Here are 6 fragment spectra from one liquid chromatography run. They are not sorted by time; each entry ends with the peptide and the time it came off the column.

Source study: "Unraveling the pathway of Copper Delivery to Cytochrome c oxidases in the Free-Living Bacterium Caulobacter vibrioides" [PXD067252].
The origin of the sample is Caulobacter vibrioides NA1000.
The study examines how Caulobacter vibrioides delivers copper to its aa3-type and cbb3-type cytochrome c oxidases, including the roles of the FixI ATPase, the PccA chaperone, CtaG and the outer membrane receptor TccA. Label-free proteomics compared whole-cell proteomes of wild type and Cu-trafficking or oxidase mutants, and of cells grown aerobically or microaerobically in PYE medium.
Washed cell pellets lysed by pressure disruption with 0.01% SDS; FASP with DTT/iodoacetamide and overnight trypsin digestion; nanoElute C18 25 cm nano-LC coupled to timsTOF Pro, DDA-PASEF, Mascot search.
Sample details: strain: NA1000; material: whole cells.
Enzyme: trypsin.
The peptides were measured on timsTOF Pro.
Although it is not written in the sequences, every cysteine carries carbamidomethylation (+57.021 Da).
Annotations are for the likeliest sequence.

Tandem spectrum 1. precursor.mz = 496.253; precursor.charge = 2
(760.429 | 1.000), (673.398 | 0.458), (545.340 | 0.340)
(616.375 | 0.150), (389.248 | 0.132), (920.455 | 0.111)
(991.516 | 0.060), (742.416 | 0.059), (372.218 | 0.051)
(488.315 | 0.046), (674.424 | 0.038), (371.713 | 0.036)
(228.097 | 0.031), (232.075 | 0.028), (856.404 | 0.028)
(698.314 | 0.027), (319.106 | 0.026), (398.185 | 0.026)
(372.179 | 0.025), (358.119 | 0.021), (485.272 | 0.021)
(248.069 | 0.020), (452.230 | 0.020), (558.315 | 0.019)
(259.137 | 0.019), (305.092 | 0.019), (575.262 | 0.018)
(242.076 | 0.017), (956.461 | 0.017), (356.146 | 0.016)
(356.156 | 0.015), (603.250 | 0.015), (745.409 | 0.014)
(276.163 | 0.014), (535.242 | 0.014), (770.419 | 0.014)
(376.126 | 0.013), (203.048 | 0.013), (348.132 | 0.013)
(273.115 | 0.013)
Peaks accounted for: 276.16 is y2 +TR, 389.25 is y3 +I, 488.32 is y4 +V, 545.34 is y5 +G, 616.38 is y6 +A, 673.40 is y7 +G, 760.43 is y8 +S, 920.46 is y9 +C, 232.08 is b2 +AC, 319.11 is b3 +S, 376.13 is b4 +G, 603.25 is b7 +AGV, 259.14 is y2-NH3, 372.22 is y3-NH3, 742.42 is y8-H2O, 371.71 is y8-H2O++, 358.12 is b4-H2O, 698.31 is b8-H2O, 348.13 is a4, 248.07 is int CS, 305.09 is int CSG
Proposed sequence: ACSGAGVITR
Confidence: 99%
Other candidates: none in contention
Recorded at 17.7 min

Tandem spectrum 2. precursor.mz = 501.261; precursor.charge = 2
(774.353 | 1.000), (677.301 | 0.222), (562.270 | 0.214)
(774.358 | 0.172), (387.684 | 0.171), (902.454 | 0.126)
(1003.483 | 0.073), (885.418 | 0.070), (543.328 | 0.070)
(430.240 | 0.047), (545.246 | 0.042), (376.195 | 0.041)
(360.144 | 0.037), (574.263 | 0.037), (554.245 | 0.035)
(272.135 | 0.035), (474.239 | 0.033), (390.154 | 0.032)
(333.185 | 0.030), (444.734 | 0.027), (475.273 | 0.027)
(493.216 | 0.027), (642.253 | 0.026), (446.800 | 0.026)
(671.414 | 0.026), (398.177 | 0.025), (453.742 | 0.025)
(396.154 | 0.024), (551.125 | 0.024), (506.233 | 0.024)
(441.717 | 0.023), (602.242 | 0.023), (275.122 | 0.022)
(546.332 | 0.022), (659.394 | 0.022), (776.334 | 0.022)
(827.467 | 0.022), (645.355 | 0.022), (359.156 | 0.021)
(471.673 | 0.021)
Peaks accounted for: 376.20 is y3 +SNR, 562.27 is y4 +W, 677.30 is y5 +D, 774.35 is y6 +P, 387.68 is y6++, 902.45 is y7 +K, 272.14 is y2-NH3, 545.25 is y4-NH3, 885.42 is y7-NH3
Proposed sequence: VKPDWSNR
Confidence: 99%
Other candidates: none in contention
Recorded at 35.4 min

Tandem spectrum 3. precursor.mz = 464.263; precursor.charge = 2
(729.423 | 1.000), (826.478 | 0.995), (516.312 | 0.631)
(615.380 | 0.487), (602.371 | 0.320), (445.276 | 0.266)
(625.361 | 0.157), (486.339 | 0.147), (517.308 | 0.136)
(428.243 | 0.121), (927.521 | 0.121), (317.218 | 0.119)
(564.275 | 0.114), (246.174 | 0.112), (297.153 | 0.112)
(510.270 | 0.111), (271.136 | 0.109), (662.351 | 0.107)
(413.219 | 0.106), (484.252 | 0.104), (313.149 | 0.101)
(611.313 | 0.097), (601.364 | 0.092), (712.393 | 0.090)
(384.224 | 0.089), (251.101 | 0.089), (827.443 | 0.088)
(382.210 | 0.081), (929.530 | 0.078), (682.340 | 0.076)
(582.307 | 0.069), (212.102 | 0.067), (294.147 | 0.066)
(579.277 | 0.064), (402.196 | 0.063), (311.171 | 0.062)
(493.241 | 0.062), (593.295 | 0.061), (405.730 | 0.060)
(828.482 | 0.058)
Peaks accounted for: 317.22 is y3 +AVK, 445.28 is y4 +Q, 516.31 is y5 +A, 615.38 is y6 +V, 729.42 is y7 +N, 826.48 is y8 +P, 313.15 is b3 +TPN, 611.31 is b6 +VAQ, 712.39 is y7-NH3, 927.52 is precursor, 212.10 is int PN, 311.17 is int PNV, 382.21 is int PNVA
Proposed sequence: TPNVAQAVK
Confidence: 99%
Other candidates: none in contention
Recorded at 27.7 min

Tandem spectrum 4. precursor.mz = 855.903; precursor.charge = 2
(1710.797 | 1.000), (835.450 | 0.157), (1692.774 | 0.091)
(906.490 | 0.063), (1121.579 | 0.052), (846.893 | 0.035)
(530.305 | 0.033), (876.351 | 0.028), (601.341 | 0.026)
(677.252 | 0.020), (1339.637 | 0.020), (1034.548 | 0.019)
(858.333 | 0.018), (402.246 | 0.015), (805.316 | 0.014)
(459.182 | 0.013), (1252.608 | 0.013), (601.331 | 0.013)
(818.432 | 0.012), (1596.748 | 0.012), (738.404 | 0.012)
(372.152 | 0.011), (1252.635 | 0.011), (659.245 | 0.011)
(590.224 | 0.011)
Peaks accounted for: 402.25 is y3 +NLR, 530.31 is y4 +Q, 601.34 is y5 +A, 738.40 is y6 +H, 835.45 is y7 +P, 906.49 is y8 +A, 1034.55 is y9 +Q, 1121.58 is y10 +S, 1252.64 is y11 +M, 1339.64 is y12 +S, 1596.75 is y14 +QE, 372.15 is b4, 459.18 is b5 +S, 590.22 is b6 +M, 677.25 is b7 +S, 805.32 is b8 +Q, 876.35 is b9 +A, 818.43 is y7-NH3, 659.25 is b7-H2O, 858.33 is b9-H2O, 846.89 is precursor-H2O++, 1710.80 is precursor
Proposed sequence: GGQESMSQAPHAQNLR
Confidence: 99%
Other candidates: none in contention
Recorded at 24.4 min

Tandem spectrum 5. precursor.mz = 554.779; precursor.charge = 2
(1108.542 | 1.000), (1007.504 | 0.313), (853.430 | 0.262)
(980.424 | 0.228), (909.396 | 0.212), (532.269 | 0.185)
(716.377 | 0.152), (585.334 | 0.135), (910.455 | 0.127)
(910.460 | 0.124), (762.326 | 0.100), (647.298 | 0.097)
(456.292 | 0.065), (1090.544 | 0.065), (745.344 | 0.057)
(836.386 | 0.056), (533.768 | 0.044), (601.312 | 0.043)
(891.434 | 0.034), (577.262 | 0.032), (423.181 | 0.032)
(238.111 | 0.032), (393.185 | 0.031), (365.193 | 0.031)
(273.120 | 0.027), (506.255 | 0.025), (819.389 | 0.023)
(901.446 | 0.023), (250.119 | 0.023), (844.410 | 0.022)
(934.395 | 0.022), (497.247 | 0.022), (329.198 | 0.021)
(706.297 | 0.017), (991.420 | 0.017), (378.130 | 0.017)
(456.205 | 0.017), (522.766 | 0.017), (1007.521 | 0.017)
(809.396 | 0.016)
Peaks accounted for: 456.29 is y4, 585.33 is y5 +E, 716.38 is y6 +M, 853.43 is y7 +H, 910.46 is y8 +G, 1007.50 is y9 +P, 393.19 is b4, 497.25 is b9++, 706.30 is b7-H2O, 819.39 is b8-H2O, 365.19 is a4, 423.18 is int PGHM
Proposed sequence: TPGHMEAIRP
Confidence: 99%
Other candidates: none in contention
Recorded at 21.3 min

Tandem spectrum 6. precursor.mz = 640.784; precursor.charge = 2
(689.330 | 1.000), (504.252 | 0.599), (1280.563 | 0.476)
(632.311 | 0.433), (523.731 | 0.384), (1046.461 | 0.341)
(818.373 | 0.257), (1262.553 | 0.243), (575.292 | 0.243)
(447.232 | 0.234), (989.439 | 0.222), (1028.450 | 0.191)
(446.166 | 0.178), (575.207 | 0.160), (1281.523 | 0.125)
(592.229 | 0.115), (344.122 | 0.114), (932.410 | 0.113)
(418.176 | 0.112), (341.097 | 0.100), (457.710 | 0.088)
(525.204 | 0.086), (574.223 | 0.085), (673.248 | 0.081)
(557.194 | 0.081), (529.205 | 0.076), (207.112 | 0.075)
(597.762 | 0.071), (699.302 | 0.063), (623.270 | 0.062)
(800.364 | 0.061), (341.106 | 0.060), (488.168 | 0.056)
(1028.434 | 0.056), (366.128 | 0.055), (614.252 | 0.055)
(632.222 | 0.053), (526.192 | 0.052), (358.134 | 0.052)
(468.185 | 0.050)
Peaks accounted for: 447.23 is y5, 504.25 is y6 +G, 575.29 is y7 +A, 632.31 is y8 +G, 689.33 is y9 +G, 818.37 is y10 +Q(deam), 932.41 is y11 +N, 989.44 is y12 +G, 1046.46 is y13 +G, 523.73 is y13++, 592.23 is b6, 800.36 is y10-H2O, 457.71 is y11-H2O++, 1028.45 is y13-H2O, 446.17 is b5-NH3, 574.22 is b6-H2O, 575.21 is b6-NH3, 632.22 is b7-NH3, 207.11 is a2, 1280.56 is precursor, 358.13 is int GGNQ(deam)
Proposed sequence: SFGGNQ(deam)GGAGGGASR
Confidence: 98%
Other candidates: none in contention
Recorded at 14.5 min